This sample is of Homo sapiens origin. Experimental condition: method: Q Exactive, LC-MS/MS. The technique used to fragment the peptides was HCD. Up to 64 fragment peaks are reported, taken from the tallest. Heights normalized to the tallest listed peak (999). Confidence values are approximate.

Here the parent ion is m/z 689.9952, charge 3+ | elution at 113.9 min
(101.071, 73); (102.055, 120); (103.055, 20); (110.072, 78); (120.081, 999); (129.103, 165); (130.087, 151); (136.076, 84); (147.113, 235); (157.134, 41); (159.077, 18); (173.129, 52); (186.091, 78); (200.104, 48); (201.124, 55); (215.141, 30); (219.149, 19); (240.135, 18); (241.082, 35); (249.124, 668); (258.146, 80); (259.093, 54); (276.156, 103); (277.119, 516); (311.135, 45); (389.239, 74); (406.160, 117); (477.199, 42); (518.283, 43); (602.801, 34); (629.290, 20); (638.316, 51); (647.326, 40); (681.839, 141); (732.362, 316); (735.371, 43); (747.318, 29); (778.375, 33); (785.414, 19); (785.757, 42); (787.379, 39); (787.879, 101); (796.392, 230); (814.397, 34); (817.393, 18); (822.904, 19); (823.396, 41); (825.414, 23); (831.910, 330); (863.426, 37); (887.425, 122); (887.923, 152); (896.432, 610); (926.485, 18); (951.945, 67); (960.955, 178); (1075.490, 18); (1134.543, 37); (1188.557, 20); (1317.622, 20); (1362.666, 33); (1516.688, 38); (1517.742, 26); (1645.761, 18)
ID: FEEAQTSAC[Carbamidomethyl]RLQEELEK
Est. probability: 0.99
Modified residues: carbamidomethylation on C9
Share of listed intensity explained: 86%
Source protein: Ribosome-binding protein 1 (RRBP1, Q9P2E9)
Position in protein: 1315-1331
Protein's organism: Homo sapiens
Neutral mass: 2066.964 Da
Fragment annotation:
147.113	y1
276.156	y2
389.239	y3
518.283	y4
647.326	y5
602.801	y9++
638.316	y10++
1362.666	y11
681.839	y11++
732.362	y12++
796.392	y13++
831.910	y14++
896.432	y15++
960.955	y16++
277.119	b2
406.160	b3
477.199	b4
129.103	y1-H2O
130.087	y1-NH3
258.146	y2-H2O
787.379	y13-H2O++
787.879	y13-NH3++
822.904	y14-H2O++
823.396	y14-NH3++
887.425	y15-H2O++
951.945	y16-H2O++
249.124	a2
159.077	internal-SA
200.104	internal-AQ
241.082	internal-EE-H2O
259.093	internal-EE
101.071	imm Q
102.055	imm E
120.081	imm F
887.923	y15-H2O++ iso1